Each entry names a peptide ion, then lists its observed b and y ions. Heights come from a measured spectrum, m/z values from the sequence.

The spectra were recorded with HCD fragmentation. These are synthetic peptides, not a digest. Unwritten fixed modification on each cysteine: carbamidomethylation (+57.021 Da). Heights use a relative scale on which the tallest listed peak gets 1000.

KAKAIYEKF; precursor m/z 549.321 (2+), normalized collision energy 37
1. 166.086  533 "y1"
2. 200.139  486 "b2"
3. 294.181  1000 "y2"
4. 328.234  273 "b3"
5. 399.271  149 "b4"
6. 423.224  195 "y3"
7. 449.755  106 "y7^2"
8. 466.782  110 "b8^2"
9. 512.355  378 "b5"
10. 586.287  293 "y4"
11. 675.419  367 "b6"
12. 699.371  140 "y5"
13. 770.408  218 "y6"
14. 804.461  873 "b7"
15. 898.503  301 "y7"
16. 932.556  63 "b8"
17. 969.540  284 "y8"

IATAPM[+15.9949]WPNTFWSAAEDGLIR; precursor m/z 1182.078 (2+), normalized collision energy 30
1. 175.119  216 "y1"
2. 185.128  182 "b2"
3. 286.176  304 "b3"
4. 288.203  104 "y2"
5. 357.213  70 "b4"
6. 454.266  48 "b5"
7. 458.309  681 "y4"
8. 573.336  183 "y5"
9. 601.301  78 "b6"
10. 702.378  123 "y6"
11. 773.415  192 "y7"
12. 787.381  182 "b7"
13. 788.891  94 "y14^2"
14. 844.452  186 "y8"
15. 881.931  165 "y15^2"
16. 931.484  446 "y9"
17. 1003.975  247 "y17^2"
18. 1117.564  412 "y10"
19. 1264.632  207 "y11"
20. 1365.680  107 "y12"
21. 1479.723  74 "y13"
22. 1576.775  1000 "y14"
23. 1762.855  134 "y15"

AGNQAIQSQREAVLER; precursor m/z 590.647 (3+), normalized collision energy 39
1. 129.066  177 "b2"
2. 175.119  683 "y1"
3. 243.109  315 "b3"
4. 294.179  25 "y5^2"
5. 304.162  44 "y2"
6. 371.167  80 "b4"
7. 417.246  104 "y3"
8. 436.751  52 "y7^2"
9. 442.204  47 "b5"
10. 500.780  77 "y8^2"
11. 516.314  84 "y4"
12. 544.296  390 "y9^2"
13. 587.351  179 "y5"
14. 608.326  733 "y10^2"
15. 664.868  968 "y11^2"
16. 700.386  1000 "y12^2"
17. 716.394  158 "y6"
18. 764.416  262 "y13^2"
19. 821.437  63 "y14^2"
20. 849.948  135 "y15^2"
21. 1183.581  22 "b11"

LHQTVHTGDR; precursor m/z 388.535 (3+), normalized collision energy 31
1. 175.119  399 "y1"
2. 251.150  497 "b2"
3. 293.141  143 "y5^2"
4. 347.167  153 "y3"
5. 448.215  1000 "y4"
6. 525.757  87 "y9^2"
7. 585.274  293 "y5"
8. 684.342  114 "y6"
9. 785.390  83 "y7"

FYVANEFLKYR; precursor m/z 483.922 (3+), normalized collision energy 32
1. 175.119  147 "y1"
2. 311.139  299 "b2"
3. 338.182  260 "y2"
4. 363.719  73 "y5^2"
5. 428.240  96 "y6^2"
6. 466.277  362 "y3"
7. 485.261  456 "y7^2"
8. 520.780  1000 "y8^2"
9. 570.314  845 "y9^2"
10. 579.361  454 "y4"
11. 651.846  188 "y10^2"
12. 726.430  660 "y5"
13. 855.472  392 "y6"
14. 969.515  618 "y7"
15. 1040.552  670 "y8"
16. 1139.621  30 "y9"

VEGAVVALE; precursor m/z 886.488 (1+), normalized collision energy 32
1. 148.060  32 "y1"
2. 229.118  122 "b2"
3. 261.145  178 "y2"
4. 286.140  216 "b3"
5. 332.182  34 "y3"
6. 357.177  1000 "b4"
7. 431.250  58 "y4"
8. 456.245  726 "b5"
9. 555.314  151 "b6"
10. 626.351  128 "b7"
11. 739.435  24 "b8"

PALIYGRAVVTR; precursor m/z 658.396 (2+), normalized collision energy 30
1. 169.097  566 "b2"
2. 175.119  1000 "y1"
3. 282.181  816 "b3"
4. 395.265  272 "b4"
5. 421.748  51 "b8^2"
6. 545.341  74 "y5"
7. 558.329  61 "b5"
8. 609.870  62 "y11^2"
9. 771.451  73 "b7"
10. 921.526  63 "y8"
11. 941.557  84 "b9"
12. 1040.625  221 "b10"
13. 1141.673  296 "b11"

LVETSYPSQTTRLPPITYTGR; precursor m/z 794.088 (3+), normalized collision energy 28
1. 175.119  53 "y1"
2. 213.160  301 "b2"
3. 342.202  88 "b3"
4. 443.250  37 "b4"
5. 452.748  63 "y8^2"
6. 637.864  15 "y11^2"
7. 688.388  20 "y12^2"
8. 693.345  13 "b6"
9. 795.934  44 "y14^2"
10. 807.436  46 "y7"
11. 835.941  29 "b15^2"
12. 844.460  1000 "y15^2"
13. 904.489  83 "y8"
14. 925.992  295 "y16^2"
15. 969.508  366 "y17^2"
16. 1020.031  411 "y18^2"
17. 1084.553  871 "y19^2"
18. 1134.087  49 "y20^2"